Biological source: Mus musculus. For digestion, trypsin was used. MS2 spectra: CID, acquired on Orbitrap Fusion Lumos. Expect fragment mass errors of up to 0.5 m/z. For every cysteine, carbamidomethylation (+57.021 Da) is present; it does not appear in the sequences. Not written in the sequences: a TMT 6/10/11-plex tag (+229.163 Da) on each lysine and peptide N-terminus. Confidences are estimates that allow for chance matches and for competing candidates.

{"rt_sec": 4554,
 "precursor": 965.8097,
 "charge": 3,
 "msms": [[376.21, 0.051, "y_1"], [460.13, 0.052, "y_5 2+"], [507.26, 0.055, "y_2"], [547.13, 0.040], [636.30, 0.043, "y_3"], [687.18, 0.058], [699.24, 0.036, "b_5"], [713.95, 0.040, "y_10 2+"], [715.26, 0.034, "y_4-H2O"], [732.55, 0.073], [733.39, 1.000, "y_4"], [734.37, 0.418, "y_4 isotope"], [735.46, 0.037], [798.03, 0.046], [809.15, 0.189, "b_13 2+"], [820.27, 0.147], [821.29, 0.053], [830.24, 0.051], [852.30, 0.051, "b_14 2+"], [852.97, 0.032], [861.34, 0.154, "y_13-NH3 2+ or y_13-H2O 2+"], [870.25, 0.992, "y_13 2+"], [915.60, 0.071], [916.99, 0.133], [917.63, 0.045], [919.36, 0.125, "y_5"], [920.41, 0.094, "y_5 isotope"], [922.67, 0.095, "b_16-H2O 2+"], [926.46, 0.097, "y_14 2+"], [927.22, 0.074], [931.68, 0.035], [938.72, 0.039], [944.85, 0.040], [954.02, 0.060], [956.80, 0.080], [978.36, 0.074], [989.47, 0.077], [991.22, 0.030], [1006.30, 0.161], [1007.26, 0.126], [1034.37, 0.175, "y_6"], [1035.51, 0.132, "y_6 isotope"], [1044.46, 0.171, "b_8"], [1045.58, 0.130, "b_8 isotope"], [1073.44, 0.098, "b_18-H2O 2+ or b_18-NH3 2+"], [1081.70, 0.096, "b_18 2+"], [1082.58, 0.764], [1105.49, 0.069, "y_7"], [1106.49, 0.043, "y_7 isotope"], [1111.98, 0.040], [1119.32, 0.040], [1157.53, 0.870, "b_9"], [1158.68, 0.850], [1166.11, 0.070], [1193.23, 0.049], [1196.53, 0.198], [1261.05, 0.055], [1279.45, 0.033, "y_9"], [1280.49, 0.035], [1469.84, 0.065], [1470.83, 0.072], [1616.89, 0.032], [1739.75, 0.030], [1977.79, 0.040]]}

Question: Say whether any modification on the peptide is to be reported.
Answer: Modified: yes (oxidation on M13).

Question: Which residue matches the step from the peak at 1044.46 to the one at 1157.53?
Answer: The step is 113.07; leucine or isoleucine (L/I) has residue mass 113.08 and matches it.

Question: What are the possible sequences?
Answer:
* GLGLESEELPSQM(+15.99)SSADWPEMK, 99%

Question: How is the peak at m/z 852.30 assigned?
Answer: That's b_14 2+ at m/z 852.30, in other words the first 14 residues (GLGLESEELPSQMS), charge 2+.